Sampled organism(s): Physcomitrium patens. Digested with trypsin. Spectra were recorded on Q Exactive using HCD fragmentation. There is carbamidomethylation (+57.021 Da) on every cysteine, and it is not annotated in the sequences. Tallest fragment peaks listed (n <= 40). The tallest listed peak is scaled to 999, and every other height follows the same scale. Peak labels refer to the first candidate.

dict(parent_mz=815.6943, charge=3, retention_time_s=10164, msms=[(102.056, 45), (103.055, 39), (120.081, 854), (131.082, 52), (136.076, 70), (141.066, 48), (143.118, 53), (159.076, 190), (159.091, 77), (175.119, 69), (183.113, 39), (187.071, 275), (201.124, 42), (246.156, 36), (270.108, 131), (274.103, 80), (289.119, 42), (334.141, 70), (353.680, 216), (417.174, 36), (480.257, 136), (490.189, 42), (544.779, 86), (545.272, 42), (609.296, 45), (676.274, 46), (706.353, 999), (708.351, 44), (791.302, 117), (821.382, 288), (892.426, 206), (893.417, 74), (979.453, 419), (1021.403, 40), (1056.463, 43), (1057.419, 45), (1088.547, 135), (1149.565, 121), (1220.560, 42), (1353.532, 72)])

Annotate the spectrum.
  102.06 imm. E
  120.08 imm. F
  136.08 imm. Y
  159.08 a2
  159.09 imm. W
  175.12 y1
  183.11 internal LS-18
  187.07 b2
  201.12 internal LS
  246.16 y2
  270.11 internal PGD
  274.10 internal SAD
  334.14 b3
  353.68 y6^2
  480.26 y4
  609.30 y5
  676.27 internal PGDYGW
  706.35 y6
  821.38 y7
  892.43 y8
  979.45 y9
  1056.46 y20^2
  1149.57 y11
  1353.53 b13

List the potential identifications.
GEFPGDYGWDTAGLSADPESFAR [0.99]

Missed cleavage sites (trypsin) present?
Missed sites: 0.

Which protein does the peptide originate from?
Chlorophyll a-b binding protein, chloroplastic (LOC112296073, A0A2K1IZ77), residues 112 to 134.

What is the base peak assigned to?
mz=706.353; ion=y6; description=the last 6 residues (PESFAR), charge 1+

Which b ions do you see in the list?
b2, b3 and b13.